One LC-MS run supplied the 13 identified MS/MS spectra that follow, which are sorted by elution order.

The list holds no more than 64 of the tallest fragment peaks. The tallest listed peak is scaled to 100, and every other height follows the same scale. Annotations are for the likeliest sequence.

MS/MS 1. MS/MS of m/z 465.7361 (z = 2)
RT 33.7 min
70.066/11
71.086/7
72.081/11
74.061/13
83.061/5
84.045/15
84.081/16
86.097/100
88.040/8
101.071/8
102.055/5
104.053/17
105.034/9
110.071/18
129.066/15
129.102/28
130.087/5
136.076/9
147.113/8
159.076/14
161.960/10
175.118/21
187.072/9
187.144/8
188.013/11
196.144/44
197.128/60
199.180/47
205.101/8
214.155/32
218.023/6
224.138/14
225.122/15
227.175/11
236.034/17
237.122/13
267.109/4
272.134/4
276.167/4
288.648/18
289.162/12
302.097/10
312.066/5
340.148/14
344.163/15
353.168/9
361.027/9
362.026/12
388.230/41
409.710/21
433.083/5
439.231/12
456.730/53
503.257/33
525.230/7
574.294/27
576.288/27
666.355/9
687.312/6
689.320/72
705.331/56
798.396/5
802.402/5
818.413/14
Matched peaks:
immonium V: 72.08
immonium Q-NH3: 84.05
immonium L/I: 86.10
immonium D: 88.04
a1: 101.07
internal-DA-CO: 159.08
y1: 175.12
internal-DA: 187.07
a2: 214.16
b2-H2O: 224.14
b2-NH3: 225.12
y2-NH3: 272.13
y2: 289.16
internal-DAD: 302.10
b3-NH3: 340.15
y3: 388.23
prec-H2O++: 456.73
y4: 503.26
b5-H2O: 525.23
y5: 574.29
y6: 689.32
y7: 802.40
Best match: QIDADVNR
Confidence: 0.99
Chemical formula: C37H63N13O15
Explained intensity: 46%
Source protein: Related to the N terminus of tre oncogene, isoform A (RN-tre, A1Z9K4)
Position in protein: 146-153

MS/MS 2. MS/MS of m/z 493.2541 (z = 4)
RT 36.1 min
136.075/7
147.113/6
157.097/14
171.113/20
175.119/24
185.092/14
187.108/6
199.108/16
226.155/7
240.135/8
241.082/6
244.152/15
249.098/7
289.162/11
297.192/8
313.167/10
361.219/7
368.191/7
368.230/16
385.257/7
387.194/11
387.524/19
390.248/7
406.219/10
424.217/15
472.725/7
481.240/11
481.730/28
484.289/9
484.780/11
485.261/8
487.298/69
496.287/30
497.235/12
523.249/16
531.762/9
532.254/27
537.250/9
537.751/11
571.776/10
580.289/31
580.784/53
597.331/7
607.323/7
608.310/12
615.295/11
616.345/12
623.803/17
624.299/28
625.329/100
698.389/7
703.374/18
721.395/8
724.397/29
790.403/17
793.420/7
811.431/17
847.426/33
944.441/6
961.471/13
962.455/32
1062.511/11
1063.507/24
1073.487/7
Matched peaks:
internal-SP-CO: 157.10
internal-PT-CO: 171.11
y1: 175.12
internal-SP: 185.09
internal-VS: 187.11
internal-PT: 199.11
b2: 226.16
b5-NH3++: 240.14
y4++: 244.15
b3: 297.19
b6++: 313.17
internal-PAAQ: 368.19
b4: 368.23
y11+++: 387.19
y3: 390.25
b8++: 406.22
y8++: 424.22
y9-NH3++: 472.73
y9++: 481.24
y4: 487.30
b5: 496.29
internal-PAAQE: 497.24
y10-NH3++: 523.25
y10++: 531.76
y11-NH3++: 571.78
y11++: 580.29
a6: 597.33
b6-H2O: 607.32
b6-NH3: 608.31
y12-NH3++: 615.30
y5: 616.35
y12++: 623.80
b6: 625.33
y6: 703.37
b7: 724.40
y7: 790.40
b8-H2O: 793.42
b8: 811.43
y8: 847.43
y9-NH3: 944.44
y9: 961.47
y10: 1062.51
Best match: KPAAQEVSPTNGSSEPSKR
Confidence: 0.99
Chemical formula: C81H136N26O31
Explained intensity: 68%

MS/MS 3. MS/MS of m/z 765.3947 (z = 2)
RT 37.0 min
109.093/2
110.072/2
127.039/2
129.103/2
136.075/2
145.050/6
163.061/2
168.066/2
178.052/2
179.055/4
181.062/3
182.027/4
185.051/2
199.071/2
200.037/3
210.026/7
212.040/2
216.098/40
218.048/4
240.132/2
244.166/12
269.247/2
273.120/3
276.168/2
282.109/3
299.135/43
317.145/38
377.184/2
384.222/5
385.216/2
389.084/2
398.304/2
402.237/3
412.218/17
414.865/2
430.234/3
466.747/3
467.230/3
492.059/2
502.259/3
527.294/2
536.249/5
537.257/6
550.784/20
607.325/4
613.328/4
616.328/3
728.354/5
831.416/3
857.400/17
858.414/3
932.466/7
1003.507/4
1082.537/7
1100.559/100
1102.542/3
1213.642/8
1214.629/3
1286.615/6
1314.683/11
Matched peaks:
y1-H2O: 129.10
b2-NH3: 199.07
b2: 216.10
y2: 244.17
b3-H2O: 299.14
b3: 317.15
a4: 402.24
b4-H2O: 412.22
b4: 430.23
y8++: 466.75
y9++: 502.26
y10++: 550.78
y11++: 607.33
internal-PATSQK: 613.33
y5: 616.33
y7: 831.42
y8: 932.47
y9: 1003.51
y10-H2O: 1082.54
y10: 1100.56
y11: 1213.64
b12: 1286.62
y12: 1314.68
Best match: SQTLPATSQKDEPK
Confidence: 0.99
Chemical formula: C64H108N18O25
Explained intensity: 73%

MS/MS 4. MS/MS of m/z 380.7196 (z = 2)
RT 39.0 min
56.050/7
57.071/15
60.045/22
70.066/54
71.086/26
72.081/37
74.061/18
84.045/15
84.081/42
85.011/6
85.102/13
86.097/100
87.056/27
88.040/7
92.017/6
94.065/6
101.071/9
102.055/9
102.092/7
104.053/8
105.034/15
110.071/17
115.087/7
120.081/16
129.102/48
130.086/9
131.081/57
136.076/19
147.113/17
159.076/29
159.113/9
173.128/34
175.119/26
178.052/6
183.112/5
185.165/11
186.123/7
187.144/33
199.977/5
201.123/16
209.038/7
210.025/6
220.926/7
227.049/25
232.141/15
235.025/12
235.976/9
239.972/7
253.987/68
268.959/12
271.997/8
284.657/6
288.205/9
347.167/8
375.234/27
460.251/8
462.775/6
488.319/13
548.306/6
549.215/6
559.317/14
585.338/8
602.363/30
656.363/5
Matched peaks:
a1: 60.05
immonium L/I: 86.10
immonium N: 87.06
a2: 131.08
b2: 159.08
y1: 175.12
y2: 288.21
y3: 375.23
y4: 488.32
y5-NH3: 585.34
y5: 602.36
Best match: SANISLR
Confidence: 0.99
Chemical formula: C31H57N11O11
Explained intensity: 30%

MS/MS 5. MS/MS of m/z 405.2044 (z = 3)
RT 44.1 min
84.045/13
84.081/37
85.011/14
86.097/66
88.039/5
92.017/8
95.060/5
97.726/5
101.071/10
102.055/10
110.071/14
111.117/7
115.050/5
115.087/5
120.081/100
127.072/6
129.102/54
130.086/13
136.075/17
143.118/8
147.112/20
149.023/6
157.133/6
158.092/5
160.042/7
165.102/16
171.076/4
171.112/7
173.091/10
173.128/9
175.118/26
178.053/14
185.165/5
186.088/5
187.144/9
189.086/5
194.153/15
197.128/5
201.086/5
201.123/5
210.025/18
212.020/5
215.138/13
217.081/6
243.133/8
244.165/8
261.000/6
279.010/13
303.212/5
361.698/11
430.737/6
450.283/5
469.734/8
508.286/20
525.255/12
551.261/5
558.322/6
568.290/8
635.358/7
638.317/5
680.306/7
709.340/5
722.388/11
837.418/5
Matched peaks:
immonium Q-NH3: 84.05
immonium K-NH3: 84.08
immonium D: 88.04
immonium Q: 101.07
immonium F: 120.08
y1-H2O: 129.10
y1-NH3: 130.09
y1: 147.11
y2: 303.21
y6++: 361.70
y3: 450.28
y8++: 469.73
y9-NH3++: 525.26
y5: 635.36
y6: 722.39
y7: 837.42
Best match: FQTDSGQFRK
Confidence: 0.99
Chemical formula: C53H80N16O17
Explained intensity: 40%
Source protein: GH27759p (Dmel\CG1136, Q9VZJ2)
Position in protein: 40-49

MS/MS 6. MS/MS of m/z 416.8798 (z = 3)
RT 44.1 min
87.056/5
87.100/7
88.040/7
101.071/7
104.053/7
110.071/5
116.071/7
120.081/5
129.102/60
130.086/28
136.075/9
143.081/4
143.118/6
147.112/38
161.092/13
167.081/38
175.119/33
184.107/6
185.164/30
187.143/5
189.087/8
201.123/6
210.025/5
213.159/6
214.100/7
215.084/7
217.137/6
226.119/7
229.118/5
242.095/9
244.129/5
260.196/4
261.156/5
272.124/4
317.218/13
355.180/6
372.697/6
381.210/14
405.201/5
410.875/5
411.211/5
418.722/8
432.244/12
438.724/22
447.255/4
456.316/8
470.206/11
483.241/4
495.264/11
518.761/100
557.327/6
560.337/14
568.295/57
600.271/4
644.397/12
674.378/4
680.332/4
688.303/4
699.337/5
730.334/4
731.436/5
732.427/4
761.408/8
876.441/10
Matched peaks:
immonium N: 87.06
immonium D: 88.04
a1: 101.07
immonium M: 104.05
y1-H2O: 129.10
y1-NH3: 130.09
y1: 147.11
b2-H2O: 242.10
y2: 260.20
y3: 317.22
b3-H2O: 355.18
y7-NH3++: 372.70
y7++: 381.21
prec-H2O+++: 410.88
prec-H2O+++ iso1: 411.21
y4: 432.24
y8++: 438.72
b4-H2O: 470.21
y9++: 495.26
y5: 560.34
y6: 674.38
y7: 761.41
y8: 876.44
Best match: QMLDSNKDGLK
Confidence: 0.99
Chemical formula: C51H89N15O19S
Explained intensity: 39%

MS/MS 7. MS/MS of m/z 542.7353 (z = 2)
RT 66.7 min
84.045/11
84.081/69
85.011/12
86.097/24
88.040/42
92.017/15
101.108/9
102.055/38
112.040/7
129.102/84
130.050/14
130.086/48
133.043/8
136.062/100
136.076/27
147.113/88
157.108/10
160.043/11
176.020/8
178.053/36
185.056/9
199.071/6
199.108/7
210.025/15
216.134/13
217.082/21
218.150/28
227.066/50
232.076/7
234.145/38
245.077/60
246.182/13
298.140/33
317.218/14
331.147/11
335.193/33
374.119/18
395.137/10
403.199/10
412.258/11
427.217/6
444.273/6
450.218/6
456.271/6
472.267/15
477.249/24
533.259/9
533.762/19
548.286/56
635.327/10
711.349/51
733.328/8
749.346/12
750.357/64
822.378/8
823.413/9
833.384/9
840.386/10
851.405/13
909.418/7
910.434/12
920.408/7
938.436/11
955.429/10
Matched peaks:
immonium E-H2O: 84.05
immonium K-NH3: 84.08
immonium D: 88.04
immonium K: 101.11
a1: 102.06
y1-H2O: 129.10
b1: 130.05
y1-NH3: 130.09
immonium C(cam): 133.04
immonium Y: 136.08
y1: 147.11
a2: 217.08
y2: 218.15
b2-H2O: 227.07
b2: 245.08
y3: 317.22
b3: 374.12
internal-YAC[Carbamidomethyl]: 395.14
y4: 477.25
y5: 548.29
y6: 711.35
y7-H2O: 822.38
y7: 840.39
Best match: [Acetyl]-SDEYAC[Carbamidomethyl]VAK
Confidence: 0.99
Chemical formula: C45H69N11O18S
Explained intensity: 54%
Source protein: GEO11163p1 (Dmel\CG15432, Q9VQZ5)
Position in protein: 2-10

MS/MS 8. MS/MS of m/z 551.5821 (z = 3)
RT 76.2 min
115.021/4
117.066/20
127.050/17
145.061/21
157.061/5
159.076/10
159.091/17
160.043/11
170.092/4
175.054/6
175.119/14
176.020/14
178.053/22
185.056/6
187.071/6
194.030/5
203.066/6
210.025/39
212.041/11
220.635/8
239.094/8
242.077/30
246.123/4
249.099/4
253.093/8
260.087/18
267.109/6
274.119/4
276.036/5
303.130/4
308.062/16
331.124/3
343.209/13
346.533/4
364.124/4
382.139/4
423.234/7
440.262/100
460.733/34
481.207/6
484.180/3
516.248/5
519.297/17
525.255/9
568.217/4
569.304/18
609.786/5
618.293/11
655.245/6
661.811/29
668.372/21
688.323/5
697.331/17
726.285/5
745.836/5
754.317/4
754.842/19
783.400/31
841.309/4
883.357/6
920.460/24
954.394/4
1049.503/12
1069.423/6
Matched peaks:
a2: 117.07
b2-H2O: 127.05
b2: 145.06
internal-AS: 159.08
immonium W: 159.09
y1: 175.12
internal-SD-H2O: 185.06
internal-DA: 187.07
internal-SD: 203.07
y4++: 220.64
b3-H2O: 242.08
internal-SW-CO: 246.12
internal-EH-H2O: 249.10
internal-HD: 253.09
b3: 260.09
internal-EH: 267.11
internal-SW: 274.12
a4: 303.13
b4: 331.12
y3: 343.21
internal-EHD-H2O: 364.12
internal-EHD: 382.14
y4-NH3: 423.23
y4: 440.26
y8++: 460.73
internal-EHDV: 481.21
b9-H2O++: 484.18
y9-H2O++: 516.25
y9++: 525.26
internal-WEHD: 568.22
y5: 569.30
y10-NH3++: 609.79
y10++: 618.29
y11++: 661.81
y6: 668.37
y12-H2O++: 688.32
y12++: 697.33
y13-H2O++: 745.84
y13++: 754.84
y7: 783.40
y8: 920.46
y9: 1049.50
Best match: GSDASWEHDVEPPAR
Confidence: 0.99
Chemical formula: C70H101N21O26
Explained intensity: 75%

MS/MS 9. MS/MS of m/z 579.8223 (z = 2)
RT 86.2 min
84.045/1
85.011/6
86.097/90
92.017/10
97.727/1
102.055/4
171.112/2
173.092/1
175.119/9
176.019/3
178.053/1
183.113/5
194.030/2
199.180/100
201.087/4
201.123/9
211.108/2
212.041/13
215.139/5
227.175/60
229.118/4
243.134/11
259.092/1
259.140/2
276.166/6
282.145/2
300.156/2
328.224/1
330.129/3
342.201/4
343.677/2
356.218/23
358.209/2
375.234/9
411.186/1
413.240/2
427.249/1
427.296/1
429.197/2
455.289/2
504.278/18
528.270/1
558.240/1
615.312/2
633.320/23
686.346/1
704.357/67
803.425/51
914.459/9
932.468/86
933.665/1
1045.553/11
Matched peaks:
immonium E-H2O: 84.05
immonium L/I: 86.10
immonium E: 102.06
internal-VA: 171.11
internal-AE-CO: 173.09
y1: 175.12
internal-VT-H2O: 183.11
a2: 199.18
internal-AE: 201.09
internal-VT: 201.12
internal-EV-H2O: 211.11
internal-LE-CO: 215.14
b2: 227.18
internal-EV: 229.12
internal-LE: 243.13
internal-EE: 259.09
y2-NH3: 259.14
y2: 276.17
internal-EVA-H2O: 282.15
internal-EVA: 300.16
a3: 328.22
internal-AEE: 330.13
internal-LEV: 342.20
y6-H2O++: 343.68
b3: 356.22
y3-NH3: 358.21
y3: 375.23
internal-LEVA: 413.24
internal-EVAE: 429.20
b4: 455.29
y4: 504.28
y5-H2O: 615.31
y5: 633.32
y6-H2O: 686.35
y6: 704.36
y7: 803.43
y8-H2O: 914.46
y8: 932.47
y9: 1045.55
Best match: LLEVAEEVTR
Confidence: 0.99
Chemical formula: C50H87N13O18
Explained intensity: 93%
Source protein: RNA polymerase II transcriptional coactivator (Ssb-c31a, Q9VLR5)
Position in protein: 97-106

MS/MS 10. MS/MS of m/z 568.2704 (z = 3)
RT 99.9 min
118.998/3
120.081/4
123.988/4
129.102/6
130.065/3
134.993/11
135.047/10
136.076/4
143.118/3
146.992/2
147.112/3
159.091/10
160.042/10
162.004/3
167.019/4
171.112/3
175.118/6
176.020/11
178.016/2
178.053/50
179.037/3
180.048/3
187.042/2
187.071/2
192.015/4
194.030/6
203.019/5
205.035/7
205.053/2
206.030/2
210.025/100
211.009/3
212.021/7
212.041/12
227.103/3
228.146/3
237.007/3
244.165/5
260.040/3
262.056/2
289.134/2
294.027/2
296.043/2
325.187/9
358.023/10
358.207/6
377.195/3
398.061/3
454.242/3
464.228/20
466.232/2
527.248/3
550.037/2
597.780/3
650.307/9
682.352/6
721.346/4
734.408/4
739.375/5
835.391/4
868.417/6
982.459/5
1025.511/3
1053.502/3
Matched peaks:
immonium W: 159.09
y1: 175.12
b2: 228.15
y2-NH3: 289.13
y3: 377.20
b4: 454.24
y4: 464.23
b10++: 527.25
y5: 650.31
b6: 682.35
y6: 721.35
b7: 739.38
y7: 835.39
b8: 868.42
b9: 982.46
b10: 1053.50
Best match: ARPELDGENAWSAMR
Confidence: 0.99
Chemical formula: C71H111N23O24S
Explained intensity: 20%
Source protein: Bifunctional arginine demethylase and lysyl-hydroxylase JMJD6 (JMJD6, Q9VD28)
Position in protein: 22-36

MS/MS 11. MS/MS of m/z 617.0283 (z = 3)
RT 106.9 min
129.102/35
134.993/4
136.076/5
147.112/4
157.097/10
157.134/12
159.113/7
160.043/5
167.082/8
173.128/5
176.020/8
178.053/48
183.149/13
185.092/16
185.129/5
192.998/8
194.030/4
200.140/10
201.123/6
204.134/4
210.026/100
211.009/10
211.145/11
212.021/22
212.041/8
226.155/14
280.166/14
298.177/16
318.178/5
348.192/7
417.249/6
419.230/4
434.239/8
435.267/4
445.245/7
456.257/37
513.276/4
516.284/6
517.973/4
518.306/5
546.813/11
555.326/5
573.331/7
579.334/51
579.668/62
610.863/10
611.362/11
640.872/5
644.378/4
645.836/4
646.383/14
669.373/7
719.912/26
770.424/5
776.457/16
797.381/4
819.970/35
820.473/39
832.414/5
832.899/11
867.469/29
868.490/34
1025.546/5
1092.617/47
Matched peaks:
a2: 183.15
b2: 211.15
b3-H2O: 280.17
b3: 298.18
internal-SLF: 348.19
internal-SLFA: 419.23
y8++: 434.24
internal-PSLF: 445.25
y4: 456.26
internal-PSLFA: 516.28
y14+++: 517.97
y14+++ iso1: 518.31
y10++: 546.81
y5: 555.33
y16+++: 579.33
y16+++ iso1: 579.67
y11++: 610.86
y11++ iso1: 611.36
internal-PSLFAK: 644.38
y12++: 646.38
y6: 669.37
y13++: 719.91
y7: 770.42
y14++: 776.46
y15++: 819.97
y15++ iso1: 820.47
y8: 867.47
y16++: 868.49
y10: 1092.62
Best match: IPSLFAKPKPTNVPSPR
Confidence: 0.99
Chemical formula: C86H141N23O22
Explained intensity: 56%
Source protein: LD47970p (anon-WO0172774.58, Q9VTZ7)
Position in protein: 410-426

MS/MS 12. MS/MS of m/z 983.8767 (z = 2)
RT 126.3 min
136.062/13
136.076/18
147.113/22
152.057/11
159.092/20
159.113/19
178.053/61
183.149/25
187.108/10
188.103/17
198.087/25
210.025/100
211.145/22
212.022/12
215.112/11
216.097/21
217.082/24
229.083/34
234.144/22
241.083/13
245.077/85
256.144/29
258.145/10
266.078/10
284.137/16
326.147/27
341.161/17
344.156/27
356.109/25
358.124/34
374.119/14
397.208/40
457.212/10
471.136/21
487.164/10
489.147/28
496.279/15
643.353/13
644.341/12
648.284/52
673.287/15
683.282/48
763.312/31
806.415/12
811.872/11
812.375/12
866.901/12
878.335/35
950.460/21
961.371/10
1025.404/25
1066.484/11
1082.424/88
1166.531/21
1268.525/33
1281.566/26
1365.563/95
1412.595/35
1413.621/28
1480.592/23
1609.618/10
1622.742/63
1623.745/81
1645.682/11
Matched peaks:
y1: 147.11
immonium W: 159.09
b2: 229.08
y2-H2O: 258.15
internal-PWG: 341.16
internal-DEE-H2O: 356.11
b3: 358.12
internal-DEE: 374.12
b4: 487.16
internal-DEED: 489.15
y6: 648.28
y12++: 683.28
y7: 763.31
y8: 878.34
y9: 1025.40
y10: 1082.42
y11: 1268.53
y12: 1365.56
y13: 1480.59
y14: 1609.62
Best match: [Acetyl]-ADEEDPWGFDDGGEEEK
Confidence: 0.99
Chemical formula: C83H111N19O37
Explained intensity: 37%
Source protein: Flightin (fln, P35554)
Position in protein: 2-18

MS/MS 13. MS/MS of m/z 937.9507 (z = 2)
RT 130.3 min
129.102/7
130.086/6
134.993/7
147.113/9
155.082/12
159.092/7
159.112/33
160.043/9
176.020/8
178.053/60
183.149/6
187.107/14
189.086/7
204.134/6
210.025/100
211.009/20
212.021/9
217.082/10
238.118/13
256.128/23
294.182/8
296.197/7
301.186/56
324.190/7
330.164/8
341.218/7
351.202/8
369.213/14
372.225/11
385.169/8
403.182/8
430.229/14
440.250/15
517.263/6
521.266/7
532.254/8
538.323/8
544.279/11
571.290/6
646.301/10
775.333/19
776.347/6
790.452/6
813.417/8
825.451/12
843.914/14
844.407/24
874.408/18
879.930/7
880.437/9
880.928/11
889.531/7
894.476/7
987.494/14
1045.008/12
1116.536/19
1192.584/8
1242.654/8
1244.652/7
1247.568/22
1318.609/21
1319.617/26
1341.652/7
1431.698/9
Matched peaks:
y1-H2O: 129.10
y1-NH3: 130.09
y1: 147.11
y2-NH3: 187.11
b2: 189.09
y2: 204.13
internal-PGT-H2O: 238.12
internal-PGT: 256.13
y3: 301.19
internal-PGTL: 369.21
y4: 372.23
internal-PGTLA: 440.25
y5: 532.25
internal-PGTLAM: 571.29
y6: 646.30
y7: 775.33
y16++: 843.91
y8: 874.41
y9: 987.49
y10: 1116.54
y11: 1247.57
y12: 1318.61
y12 iso1: 1319.62
y13: 1431.70
Best match: TSPGTLAMELVENC[Carbamidomethyl]APGK
Confidence: 0.99
Chemical formula: C78H131N21O28S2
Explained intensity: 41%
Source protein: Probable cleavage and polyadenylation specificity factor subunit 2 (Cpsf100, Q9V3D6)
Position in protein: 360-377

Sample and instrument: The origin of the sample is Drosophila melanogaster. Conditions of this sample: material: whole adult flies; extract: anti-GFP immunoprecipitate. Proteins were digested with trypsin. The peptides were measured on Q Exactive.